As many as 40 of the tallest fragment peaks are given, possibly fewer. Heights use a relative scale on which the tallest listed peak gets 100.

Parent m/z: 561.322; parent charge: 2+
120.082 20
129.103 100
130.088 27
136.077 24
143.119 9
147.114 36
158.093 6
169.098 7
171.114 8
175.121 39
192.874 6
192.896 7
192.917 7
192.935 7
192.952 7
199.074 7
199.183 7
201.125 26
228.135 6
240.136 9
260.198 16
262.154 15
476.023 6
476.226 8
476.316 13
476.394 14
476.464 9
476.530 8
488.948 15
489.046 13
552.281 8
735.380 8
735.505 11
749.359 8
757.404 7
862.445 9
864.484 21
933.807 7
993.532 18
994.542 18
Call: KELKM(+31.99)AEIK (confidence 0.85)
Modifications: dioxidation on M5 | Calculated mass: 1120.6162 Da | Share of listed intensity explained: 42% | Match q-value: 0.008 | Taxon: Homo sapiens | Observed mass: 1120.629 Da | Order taken from the database: L3-E7
Annotated peaks: 129.103 y1-H2O, 147.114 y1, 130.088 y1-NH3, 864.484 y7, 994.542 y8 iso1, 993.532 y8, 260.198 y2, 862.445 b7, 240.136 b2-H2O

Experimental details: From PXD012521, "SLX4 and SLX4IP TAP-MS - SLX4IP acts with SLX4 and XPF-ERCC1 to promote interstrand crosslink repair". This sample is of Homo sapiens origin. Sample conditions: strain: HEK293T; material: cells; genotype: stable expression of C-terminal SFB-tagged SLX4IP; treatment: mitomycin C; dose: 100 ng/ml; time: 24 h; extract: tandem affinity purification (streptavidin and S-protein beads). Proteins were subjected to digestion with trypsin. Instrument used: Q Exactive. Fragmentation used: HCD.